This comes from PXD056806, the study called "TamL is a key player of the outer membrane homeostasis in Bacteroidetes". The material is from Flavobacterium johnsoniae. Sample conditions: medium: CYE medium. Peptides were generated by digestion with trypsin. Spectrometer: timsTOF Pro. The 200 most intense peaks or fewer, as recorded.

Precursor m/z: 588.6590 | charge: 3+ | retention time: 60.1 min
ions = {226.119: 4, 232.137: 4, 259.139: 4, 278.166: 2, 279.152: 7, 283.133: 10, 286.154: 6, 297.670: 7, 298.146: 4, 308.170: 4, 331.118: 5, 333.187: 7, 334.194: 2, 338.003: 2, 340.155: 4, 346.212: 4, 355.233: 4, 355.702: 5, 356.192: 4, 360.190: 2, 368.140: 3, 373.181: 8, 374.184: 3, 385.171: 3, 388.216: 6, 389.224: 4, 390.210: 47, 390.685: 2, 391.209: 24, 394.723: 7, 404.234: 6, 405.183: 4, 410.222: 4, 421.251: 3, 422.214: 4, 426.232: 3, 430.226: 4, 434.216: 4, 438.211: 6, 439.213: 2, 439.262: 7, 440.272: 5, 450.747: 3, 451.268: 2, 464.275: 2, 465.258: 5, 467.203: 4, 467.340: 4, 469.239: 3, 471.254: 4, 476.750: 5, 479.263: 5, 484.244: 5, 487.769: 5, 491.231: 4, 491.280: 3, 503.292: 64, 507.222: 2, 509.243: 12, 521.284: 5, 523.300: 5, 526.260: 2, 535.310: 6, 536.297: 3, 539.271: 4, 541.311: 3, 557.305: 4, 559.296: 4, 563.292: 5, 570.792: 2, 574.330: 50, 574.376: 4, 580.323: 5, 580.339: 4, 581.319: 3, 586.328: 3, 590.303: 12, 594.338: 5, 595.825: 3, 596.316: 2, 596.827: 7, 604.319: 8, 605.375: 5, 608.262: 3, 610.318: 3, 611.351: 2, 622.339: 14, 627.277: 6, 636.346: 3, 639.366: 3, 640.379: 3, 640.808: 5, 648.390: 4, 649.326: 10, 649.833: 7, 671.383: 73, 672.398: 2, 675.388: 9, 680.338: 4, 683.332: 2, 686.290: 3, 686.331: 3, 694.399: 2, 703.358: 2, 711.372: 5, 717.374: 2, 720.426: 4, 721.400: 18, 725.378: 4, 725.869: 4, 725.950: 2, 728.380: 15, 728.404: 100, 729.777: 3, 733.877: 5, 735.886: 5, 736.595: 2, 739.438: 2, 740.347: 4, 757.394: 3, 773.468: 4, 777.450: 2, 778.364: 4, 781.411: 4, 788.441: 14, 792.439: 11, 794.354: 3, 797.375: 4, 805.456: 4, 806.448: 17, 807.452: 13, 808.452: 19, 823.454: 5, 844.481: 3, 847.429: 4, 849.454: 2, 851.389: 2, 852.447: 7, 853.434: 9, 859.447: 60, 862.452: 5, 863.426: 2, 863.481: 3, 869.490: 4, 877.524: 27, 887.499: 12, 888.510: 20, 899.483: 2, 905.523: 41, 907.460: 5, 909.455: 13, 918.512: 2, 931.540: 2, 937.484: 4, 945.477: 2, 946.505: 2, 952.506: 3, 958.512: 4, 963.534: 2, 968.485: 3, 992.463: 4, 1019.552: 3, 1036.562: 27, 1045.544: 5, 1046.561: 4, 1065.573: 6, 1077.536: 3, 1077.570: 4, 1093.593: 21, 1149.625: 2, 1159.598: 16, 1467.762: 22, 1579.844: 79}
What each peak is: {"333.187": "y3 +GTR", "390.210": "y4 +G", "503.292": "y5 +L", "574.330": "y6 +A", "671.383": "y7 +P", "728.404": "y8 +G", "859.447": "y9 +M", "430.226": "y9++", "958.512": "y10 +V", "1045.544": "y11 +S", "1159.598": "y12 +N", "733.877": "y15++ +GIH", "1579.844": "y16 +I", "355.233": "b4", "605.375": "b6 +IH", "806.448": "b8 +NS", "905.523": "b9 +V", "1036.562": "b10 +M", "1093.593": "b11 +G", "595.825": "b12++ +P", "259.139": "y2-NH3", "373.181": "y4-NH3", "557.305": "y6-NH3", "279.152": "y6-NH3++", "711.372": "y8-NH3", "355.702": "y8-H2O++", "356.192": "y8-NH3++", "781.411": "y16-H2O++", "788.441": "b8-H2O", "394.723": "b8-H2O++", "887.499": "b9-H2O", "622.339": "b13-H2O++", "877.524": "a9", "226.119": "GPA internal", "308.170": "GIH internal", "422.214": "GIHN internal", "438.211": "HNSV internal", "334.194": "y3 isotope", "374.184": "y4-NH3 isotope", "439.213": "HNSV internal isotope", "807.452": "b8 isotope"}
Ranked matches:
#1 AIIGIHNSVMGPALGGTR: 99%
Modified residues: none
Explained intensity: 55%
Cleavages seen: 13 of 17
Observed mass: 1762.955 Da